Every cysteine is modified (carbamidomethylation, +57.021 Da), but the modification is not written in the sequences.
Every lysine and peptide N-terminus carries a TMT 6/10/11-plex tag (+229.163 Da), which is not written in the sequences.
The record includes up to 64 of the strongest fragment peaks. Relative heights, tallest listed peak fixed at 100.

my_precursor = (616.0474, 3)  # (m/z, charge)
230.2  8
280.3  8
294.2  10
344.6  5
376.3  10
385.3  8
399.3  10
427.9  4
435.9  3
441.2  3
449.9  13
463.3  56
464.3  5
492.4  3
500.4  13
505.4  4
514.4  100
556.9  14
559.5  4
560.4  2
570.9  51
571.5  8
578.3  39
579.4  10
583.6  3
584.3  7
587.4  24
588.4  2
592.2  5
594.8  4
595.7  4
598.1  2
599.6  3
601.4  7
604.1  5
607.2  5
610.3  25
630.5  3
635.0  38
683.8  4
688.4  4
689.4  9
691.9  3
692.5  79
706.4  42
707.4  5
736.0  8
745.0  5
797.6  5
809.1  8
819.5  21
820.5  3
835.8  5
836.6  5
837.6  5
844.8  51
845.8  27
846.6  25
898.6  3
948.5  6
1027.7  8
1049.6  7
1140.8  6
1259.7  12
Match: KPITEIQDSK - 0.99
Molecular formula: C74[13C]12H147N16[15N]3O24
Calculated monoisotopic mass: 1845.1180 Da
Matched intensity: 70%
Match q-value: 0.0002
Source protein: Nuclear valosin-containing protein-like (NVL, O15381)
Position in protein: 199-208
Protein's organism: Homo sapiens
Neutral mass: 1845.120 Da
Order taken from the database: P2-I3
Assigned peaks: 294.2 (b1^2); 376.3 (y1); 399.3 (b3^2); 449.9 (b4^2); 463.3 (y2); 464.3 (y2 iso1); 505.4 (b5-18^2); 514.4 (b5^2); 559.5 (a1); 570.9 (b6^2); 578.3 (y3); 579.4 (y3 iso1); 587.4 (b1); 588.4 (b1 iso1); 610.3 (prec-18^3); 630.5 (y9^2); 635.0 (b7^2); 688.4 (y4-18); 689.4 (y4-17); 692.5 (b8^2); 706.4 (y4); 707.4 (y4 iso1); 736.0 (b9^2); 797.6 (b3); 819.5 (y5); 820.5 (y5 iso1); 898.6 (b4); 948.5 (y6); 1027.7 (b5); 1049.6 (y7); 1140.8 (b6); 1259.7 (y9)

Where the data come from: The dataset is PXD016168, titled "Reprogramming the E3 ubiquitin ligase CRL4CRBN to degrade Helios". Species: Homo sapiens. The sample: run type: fraction series; strain: Jurkat; material: cells; health: T-cell acute lymphoblastic leukemia cell line; time: 4 hours; tmt channels: vehicle (DMSO) x3, ALV1 1 µM, ALV2 1 µM; fraction: 7. For digestion, trypsin was used. These are CID spectra acquired on Orbitrap Fusion Lumos. MS2 resolution: low (0.5 m/z tolerance).